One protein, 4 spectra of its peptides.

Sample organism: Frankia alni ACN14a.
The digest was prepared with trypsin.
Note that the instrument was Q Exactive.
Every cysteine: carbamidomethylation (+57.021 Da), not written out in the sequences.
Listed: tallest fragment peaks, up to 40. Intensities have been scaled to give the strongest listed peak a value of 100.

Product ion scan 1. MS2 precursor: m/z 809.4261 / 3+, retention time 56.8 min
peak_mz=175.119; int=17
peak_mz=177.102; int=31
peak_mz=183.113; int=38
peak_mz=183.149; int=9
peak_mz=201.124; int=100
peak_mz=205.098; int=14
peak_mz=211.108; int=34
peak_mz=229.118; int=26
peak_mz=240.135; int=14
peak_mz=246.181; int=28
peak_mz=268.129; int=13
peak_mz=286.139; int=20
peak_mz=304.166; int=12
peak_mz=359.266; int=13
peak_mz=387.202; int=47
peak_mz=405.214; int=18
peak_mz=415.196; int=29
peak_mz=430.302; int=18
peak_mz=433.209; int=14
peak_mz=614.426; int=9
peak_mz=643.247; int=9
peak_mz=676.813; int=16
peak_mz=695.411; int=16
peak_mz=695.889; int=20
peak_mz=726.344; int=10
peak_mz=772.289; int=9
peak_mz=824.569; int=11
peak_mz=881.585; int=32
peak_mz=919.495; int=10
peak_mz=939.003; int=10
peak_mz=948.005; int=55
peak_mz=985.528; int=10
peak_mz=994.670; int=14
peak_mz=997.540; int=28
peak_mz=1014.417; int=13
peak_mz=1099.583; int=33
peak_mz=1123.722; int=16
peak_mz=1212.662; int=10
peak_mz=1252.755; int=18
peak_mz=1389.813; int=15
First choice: EVGFVGTSEMHEELGPIALAIVK
Confidence: very strong
Annotation:
peak_mz=175.119; int=17; label=unknown
peak_mz=177.102; int=31; label=int. GF-CO
peak_mz=183.113; int=38; label=unknown
peak_mz=183.149; int=9; label=unknown
peak_mz=201.124; int=100; label=a2
peak_mz=205.098; int=14; label=int. GF
peak_mz=211.108; int=34; label=b2-H2O
peak_mz=229.118; int=26; label=b2
peak_mz=240.135; int=14; label=unknown
peak_mz=246.181; int=28; label=y2
peak_mz=268.129; int=13; label=b3-H2O
peak_mz=286.139; int=20; label=b3
peak_mz=304.166; int=12; label=int. VGF
peak_mz=359.266; int=13; label=y3
peak_mz=387.202; int=47; label=unknown
peak_mz=405.214; int=18; label=a4
peak_mz=415.196; int=29; label=b4-H2O
peak_mz=430.302; int=18; label=y4
peak_mz=433.209; int=14; label=b4
peak_mz=614.426; int=9; label=y6
peak_mz=643.247; int=9; label=unknown
peak_mz=676.813; int=16; label=unknown
peak_mz=695.411; int=16; label=y13^2
peak_mz=695.889; int=20; label=unknown
peak_mz=726.344; int=10; label=unknown
peak_mz=772.289; int=9; label=unknown
peak_mz=824.569; int=11; label=y8
peak_mz=881.585; int=32; label=y9
peak_mz=919.495; int=10; label=y17^2
peak_mz=939.003; int=10; label=y18-H2O^2
peak_mz=948.005; int=55; label=y18^2
peak_mz=985.528; int=10; label=unknown
peak_mz=994.670; int=14; label=y10
peak_mz=997.540; int=28; label=y19^2
peak_mz=1014.417; int=13; label=unknown
peak_mz=1099.583; int=33; label=y21^2
peak_mz=1123.722; int=16; label=y11
peak_mz=1212.662; int=10; label=unknown
peak_mz=1252.755; int=18; label=y12
peak_mz=1389.813; int=15; label=y13

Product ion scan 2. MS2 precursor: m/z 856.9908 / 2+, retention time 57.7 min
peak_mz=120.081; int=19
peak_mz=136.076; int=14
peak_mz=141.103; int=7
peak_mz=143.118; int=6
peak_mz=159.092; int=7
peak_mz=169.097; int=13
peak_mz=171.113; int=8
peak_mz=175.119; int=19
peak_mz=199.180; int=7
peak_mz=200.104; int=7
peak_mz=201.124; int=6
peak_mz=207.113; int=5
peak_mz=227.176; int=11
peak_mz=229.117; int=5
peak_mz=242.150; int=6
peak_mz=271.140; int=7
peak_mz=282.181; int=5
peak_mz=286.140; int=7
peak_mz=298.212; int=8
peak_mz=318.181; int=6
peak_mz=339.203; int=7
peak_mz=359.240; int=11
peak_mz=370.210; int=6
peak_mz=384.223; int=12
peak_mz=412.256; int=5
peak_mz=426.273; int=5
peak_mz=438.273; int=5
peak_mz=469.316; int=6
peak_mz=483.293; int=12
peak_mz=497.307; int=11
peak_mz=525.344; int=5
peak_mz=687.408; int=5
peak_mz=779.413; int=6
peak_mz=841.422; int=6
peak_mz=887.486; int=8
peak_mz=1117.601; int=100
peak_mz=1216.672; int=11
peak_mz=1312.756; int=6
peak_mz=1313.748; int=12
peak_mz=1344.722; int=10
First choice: LLAAGAVPAGLSAFDALR
Confidence: very strong
Annotation:
peak_mz=120.081; int=19; label=Imm-F
peak_mz=136.076; int=14; label=unknown
peak_mz=141.103; int=7; label=int. PA-CO
peak_mz=143.118; int=6; label=int. AV-CO
peak_mz=159.092; int=7; label=unknown
peak_mz=169.097; int=13; label=int. PA
peak_mz=171.113; int=8; label=int. AV
peak_mz=175.119; int=19; label=y1
peak_mz=199.180; int=7; label=a2
peak_mz=200.104; int=7; label=int. AAG
peak_mz=201.124; int=6; label=int. LS
peak_mz=207.113; int=5; label=unknown
peak_mz=227.176; int=11; label=b2
peak_mz=229.117; int=5; label=unknown
peak_mz=242.150; int=6; label=int. AGL
peak_mz=271.140; int=7; label=int. AAGA
peak_mz=282.181; int=5; label=unknown
peak_mz=286.140; int=7; label=unknown
peak_mz=298.212; int=8; label=b3
peak_mz=318.181; int=6; label=unknown
peak_mz=339.203; int=7; label=int. AVPA
peak_mz=359.240; int=11; label=y3
peak_mz=370.210; int=6; label=unknown
peak_mz=384.223; int=12; label=unknown
peak_mz=412.256; int=5; label=unknown
peak_mz=426.273; int=5; label=b5
peak_mz=438.273; int=5; label=unknown
peak_mz=469.316; int=6; label=a6
peak_mz=483.293; int=12; label=unknown
peak_mz=497.307; int=11; label=b6
peak_mz=525.344; int=5; label=unknown
peak_mz=687.408; int=5; label=unknown
peak_mz=779.413; int=6; label=y7
peak_mz=841.422; int=6; label=unknown
peak_mz=887.486; int=8; label=unknown
peak_mz=1117.601; int=100; label=y11
peak_mz=1216.672; int=11; label=y12
peak_mz=1312.756; int=6; label=unknown
peak_mz=1313.748; int=12; label=unknown
peak_mz=1344.722; int=10; label=y14

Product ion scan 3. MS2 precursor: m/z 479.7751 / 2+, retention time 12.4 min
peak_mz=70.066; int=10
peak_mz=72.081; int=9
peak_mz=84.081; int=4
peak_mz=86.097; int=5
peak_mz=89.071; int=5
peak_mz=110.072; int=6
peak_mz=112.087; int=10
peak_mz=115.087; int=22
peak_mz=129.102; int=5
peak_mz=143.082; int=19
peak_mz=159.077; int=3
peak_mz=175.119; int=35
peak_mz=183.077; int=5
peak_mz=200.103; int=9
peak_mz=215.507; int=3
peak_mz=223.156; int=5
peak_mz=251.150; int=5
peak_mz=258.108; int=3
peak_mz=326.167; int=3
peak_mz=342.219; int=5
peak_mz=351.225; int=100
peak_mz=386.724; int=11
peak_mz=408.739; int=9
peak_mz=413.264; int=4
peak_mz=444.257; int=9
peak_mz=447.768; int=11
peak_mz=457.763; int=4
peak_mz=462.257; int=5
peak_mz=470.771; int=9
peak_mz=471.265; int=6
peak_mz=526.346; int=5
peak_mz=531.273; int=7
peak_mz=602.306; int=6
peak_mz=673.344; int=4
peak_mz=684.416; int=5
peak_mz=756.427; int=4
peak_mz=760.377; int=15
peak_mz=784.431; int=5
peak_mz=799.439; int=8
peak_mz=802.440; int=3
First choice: AADGTLVRR
Confidence: very strong
Annotation:
peak_mz=70.066; int=10; label=unknown
peak_mz=72.081; int=9; label=Imm-V
peak_mz=84.081; int=4; label=unknown
peak_mz=86.097; int=5; label=Imm-L/I
peak_mz=89.071; int=5; label=unknown
peak_mz=110.072; int=6; label=unknown
peak_mz=112.087; int=10; label=Imm-R-NH3
peak_mz=115.087; int=22; label=a2
peak_mz=129.102; int=5; label=unknown
peak_mz=143.082; int=19; label=b2
peak_mz=159.077; int=3; label=int. GT
peak_mz=175.119; int=35; label=y1
peak_mz=183.077; int=5; label=unknown
peak_mz=200.103; int=9; label=unknown
peak_mz=215.507; int=3; label=unknown
peak_mz=223.156; int=5; label=unknown
peak_mz=251.150; int=5; label=unknown
peak_mz=258.108; int=3; label=b3
peak_mz=326.167; int=3; label=unknown
peak_mz=342.219; int=5; label=y6-H2O^2
peak_mz=351.225; int=100; label=y6^2
peak_mz=386.724; int=11; label=unknown
peak_mz=408.739; int=9; label=y7^2
peak_mz=413.264; int=4; label=y3-NH3
peak_mz=444.257; int=9; label=y8^2
peak_mz=447.768; int=11; label=unknown
peak_mz=457.763; int=4; label=unknown
peak_mz=462.257; int=5; label=unknown
peak_mz=470.771; int=9; label=p-H2O^2
peak_mz=471.265; int=6; label=p-NH3^2
peak_mz=526.346; int=5; label=y4-NH3
peak_mz=531.273; int=7; label=unknown
peak_mz=602.306; int=6; label=unknown
peak_mz=673.344; int=4; label=unknown
peak_mz=684.416; int=5; label=y6-NH3
peak_mz=756.427; int=4; label=unknown
peak_mz=760.377; int=15; label=unknown
peak_mz=784.431; int=5; label=b8
peak_mz=799.439; int=8; label=y7-NH3
peak_mz=802.440; int=3; label=unknown

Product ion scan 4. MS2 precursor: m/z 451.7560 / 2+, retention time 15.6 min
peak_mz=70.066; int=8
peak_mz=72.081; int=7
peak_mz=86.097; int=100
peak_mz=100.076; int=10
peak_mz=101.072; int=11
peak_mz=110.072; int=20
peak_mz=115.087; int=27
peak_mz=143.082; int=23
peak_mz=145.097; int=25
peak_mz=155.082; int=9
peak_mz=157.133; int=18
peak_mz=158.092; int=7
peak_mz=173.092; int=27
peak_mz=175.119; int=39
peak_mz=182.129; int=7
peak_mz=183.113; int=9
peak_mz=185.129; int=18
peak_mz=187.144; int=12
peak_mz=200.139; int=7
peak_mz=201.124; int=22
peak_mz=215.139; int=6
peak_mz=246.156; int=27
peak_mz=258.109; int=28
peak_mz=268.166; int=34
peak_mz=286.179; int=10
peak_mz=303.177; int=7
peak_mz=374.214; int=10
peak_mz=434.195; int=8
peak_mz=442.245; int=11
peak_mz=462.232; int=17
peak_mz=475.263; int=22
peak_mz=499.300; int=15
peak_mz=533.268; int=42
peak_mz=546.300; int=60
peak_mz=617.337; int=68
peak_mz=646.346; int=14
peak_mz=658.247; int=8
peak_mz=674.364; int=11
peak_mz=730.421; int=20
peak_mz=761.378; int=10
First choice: ATLAATAQR
Confidence: very strong
Annotation:
peak_mz=70.066; int=8; label=unknown
peak_mz=72.081; int=7; label=unknown
peak_mz=86.097; int=100; label=Imm-L/I
peak_mz=100.076; int=10; label=unknown
peak_mz=101.072; int=11; label=Imm-Q
peak_mz=110.072; int=20; label=unknown
peak_mz=115.087; int=27; label=int. AA-CO
peak_mz=143.082; int=23; label=int. AA
peak_mz=145.097; int=25; label=a2
peak_mz=155.082; int=9; label=b2-H2O
peak_mz=157.133; int=18; label=int. LA-CO
peak_mz=158.092; int=7; label=y1-NH3
peak_mz=173.092; int=27; label=b2
peak_mz=175.119; int=39; label=y1
peak_mz=182.129; int=7; label=unknown
peak_mz=183.113; int=9; label=unknown
peak_mz=185.129; int=18; label=int. LA
peak_mz=187.144; int=12; label=int. TL-CO
peak_mz=200.139; int=7; label=unknown
peak_mz=201.124; int=22; label=unknown
peak_mz=215.139; int=6; label=int. TL
peak_mz=246.156; int=27; label=unknown
peak_mz=258.109; int=28; label=unknown
peak_mz=268.166; int=34; label=b3-H2O
peak_mz=286.179; int=10; label=b3
peak_mz=303.177; int=7; label=y2
peak_mz=374.214; int=10; label=y3
peak_mz=434.195; int=8; label=unknown
peak_mz=442.245; int=11; label=unknown
peak_mz=462.232; int=17; label=unknown
peak_mz=475.263; int=22; label=y4
peak_mz=499.300; int=15; label=unknown
peak_mz=533.268; int=42; label=unknown
peak_mz=546.300; int=60; label=y5
peak_mz=617.337; int=68; label=y6
peak_mz=646.346; int=14; label=unknown
peak_mz=658.247; int=8; label=unknown
peak_mz=674.364; int=11; label=unknown
peak_mz=730.421; int=20; label=y7
peak_mz=761.378; int=10; label=unknown

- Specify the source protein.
  Uncharacterized protein (FRAAL0963, Q0RS36).

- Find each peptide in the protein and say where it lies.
  AADGTLVRR (172-180), ATLAATAQR (192-200), LLAAGAVPAGLSAFDALR (201-218), EVGFVGTSEMHEELGPIALAIVK (294-316).

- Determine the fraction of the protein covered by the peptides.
  59 of 363 residues; coverage 16%.